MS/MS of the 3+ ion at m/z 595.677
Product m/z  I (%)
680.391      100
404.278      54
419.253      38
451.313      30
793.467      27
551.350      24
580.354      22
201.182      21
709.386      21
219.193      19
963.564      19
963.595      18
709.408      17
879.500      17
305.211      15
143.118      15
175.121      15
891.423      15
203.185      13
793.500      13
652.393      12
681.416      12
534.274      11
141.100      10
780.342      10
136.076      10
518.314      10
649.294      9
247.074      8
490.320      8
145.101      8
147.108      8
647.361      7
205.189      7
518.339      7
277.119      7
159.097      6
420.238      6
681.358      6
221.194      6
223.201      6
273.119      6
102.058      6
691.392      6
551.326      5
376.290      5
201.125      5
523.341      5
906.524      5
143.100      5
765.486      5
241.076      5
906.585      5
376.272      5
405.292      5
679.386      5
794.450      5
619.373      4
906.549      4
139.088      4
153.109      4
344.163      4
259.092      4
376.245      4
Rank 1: [iTRAQ8plex]-VFEILGIEEK[iTRAQ8plex], probability 99%
Mods: an iTRAQ 8-plex tag on the N-terminus and an iTRAQ 8-plex tag on K10
Molecular formula: C69[13C]14H137N17[15N]2O23
Monoisotopic mass: 1784.0545 Da
Bond coverage: 9 of 9
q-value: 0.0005
Assignments: 451.313 y1 +K[iTRAQ8plex], 580.354 y2 +E, 709.408 y3 +E, 879.500 y5 +GI, 691.392 y9^2, 404.278 b1 +[iTRAQ8plex]-V, 551.350 b2 +F, 680.391 b3 +E, 793.467 b4 +I, 906.549 b5 +L, 963.564 b6 +G, 376.290 a1, 523.341 a2, 652.393 a3, 259.092 int EE, 305.211 whole tag

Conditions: Sample species: Arachis hypogaea. The peptides result from digestion with trypsin. Analysis was carried out on TripleTOF 5600.